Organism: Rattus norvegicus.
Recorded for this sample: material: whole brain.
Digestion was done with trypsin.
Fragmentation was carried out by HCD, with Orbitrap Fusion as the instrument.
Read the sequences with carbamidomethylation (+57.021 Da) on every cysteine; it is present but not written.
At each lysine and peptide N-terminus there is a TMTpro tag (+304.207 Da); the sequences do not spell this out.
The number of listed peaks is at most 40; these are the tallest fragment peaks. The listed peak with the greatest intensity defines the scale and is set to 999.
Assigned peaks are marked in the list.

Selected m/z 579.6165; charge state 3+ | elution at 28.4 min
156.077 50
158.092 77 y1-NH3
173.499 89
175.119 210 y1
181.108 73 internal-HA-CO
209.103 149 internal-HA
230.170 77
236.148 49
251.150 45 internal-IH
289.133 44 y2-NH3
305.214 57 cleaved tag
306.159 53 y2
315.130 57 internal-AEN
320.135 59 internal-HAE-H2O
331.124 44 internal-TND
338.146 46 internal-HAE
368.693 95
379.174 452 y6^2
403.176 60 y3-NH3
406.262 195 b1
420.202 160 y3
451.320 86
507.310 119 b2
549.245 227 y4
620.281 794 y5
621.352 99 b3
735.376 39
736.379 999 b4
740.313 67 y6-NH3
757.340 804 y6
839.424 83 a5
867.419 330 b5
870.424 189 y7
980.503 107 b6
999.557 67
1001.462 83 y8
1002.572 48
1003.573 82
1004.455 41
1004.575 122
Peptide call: TTNDMIHAENMR [99%]
Modified residues: only the fixed ones; Chemical formula: C64[13C]7H118N20[15N]2O24S2; Explained intensity: 87%; Cleavages seen: 11 of 11; Protein: Moesin (Msn, O35763); Taxon: Rattus norvegicus; Observed mass: 1735.828 Da; Order taken from the database: none